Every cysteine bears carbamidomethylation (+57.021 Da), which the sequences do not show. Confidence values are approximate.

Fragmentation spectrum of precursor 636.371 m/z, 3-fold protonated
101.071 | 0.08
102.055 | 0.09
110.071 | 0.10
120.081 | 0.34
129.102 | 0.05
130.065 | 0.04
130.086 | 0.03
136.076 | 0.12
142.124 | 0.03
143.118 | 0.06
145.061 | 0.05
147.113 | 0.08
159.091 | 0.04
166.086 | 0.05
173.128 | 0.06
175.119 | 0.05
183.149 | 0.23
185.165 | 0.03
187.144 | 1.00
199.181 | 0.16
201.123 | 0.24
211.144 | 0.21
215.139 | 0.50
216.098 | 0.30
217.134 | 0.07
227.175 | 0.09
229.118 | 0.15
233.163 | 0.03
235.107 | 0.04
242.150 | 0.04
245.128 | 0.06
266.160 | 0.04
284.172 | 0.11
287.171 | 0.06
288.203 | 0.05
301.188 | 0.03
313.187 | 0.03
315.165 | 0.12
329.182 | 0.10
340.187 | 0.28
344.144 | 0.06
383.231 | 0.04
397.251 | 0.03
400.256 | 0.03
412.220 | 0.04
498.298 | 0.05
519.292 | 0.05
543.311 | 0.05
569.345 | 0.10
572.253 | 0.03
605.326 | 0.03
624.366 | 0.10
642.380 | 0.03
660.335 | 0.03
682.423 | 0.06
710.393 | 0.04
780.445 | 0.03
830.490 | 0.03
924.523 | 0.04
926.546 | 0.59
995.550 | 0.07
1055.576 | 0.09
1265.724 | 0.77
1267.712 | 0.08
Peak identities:
m/z 147.113: y_1
m/z 284.172: y_2
m/z 397.251: y_3
m/z 498.298: y_4
m/z 569.345: y_5
m/z 682.423: y_6
m/z 926.546: y_8
m/z 1055.576: y_9
m/z 1265.724: y_11
m/z 215.139: b_2
m/z 543.311: b_6
m/z 642.380: b_7
m/z 129.102: y_1-H2O
m/z 130.086: y_1-NH3
m/z 266.160: y_2-H2O
m/z 519.292: y_9-H2O++
m/z 624.366: b_7-H2O
m/z 187.144: a_2
m/z 145.061: int. SG
m/z 173.128: int. LS-CO
m/z 183.149: int. PL-CO
m/z 199.181: int. LL-CO
m/z 201.123: int. LS
m/z 211.144: int. PL
m/z 216.098: int. SGA
m/z 217.134: int. PF-CO
m/z 227.175: int. LL
m/z 245.128: int. PF
m/z 315.165: int. SGAV
m/z 329.182: int. LSGA
m/z 340.187: int. PLE
m/z 102.055: E immonium
m/z 110.071: H immonium
m/z 120.081: F immonium
Best hit: TLLSGAVPLEPFLATLHK [99%]
Mods: none
Intensity explained: 81%
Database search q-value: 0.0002
Taxon: Danio rerio
Observed mass: 1906.091 Da
Order not fixed by the main ion series: T1-L2, L3-A6, P8-L9, P11-F12

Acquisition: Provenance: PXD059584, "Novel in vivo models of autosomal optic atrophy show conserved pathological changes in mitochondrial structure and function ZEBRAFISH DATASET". The sample originates from Danio rerio. Sample details: material: larval heads. Protein cleavage by trypsin. The instrument used was Q Exactive. Fragments with a clear isotope pattern were recalculated as singly charged ions.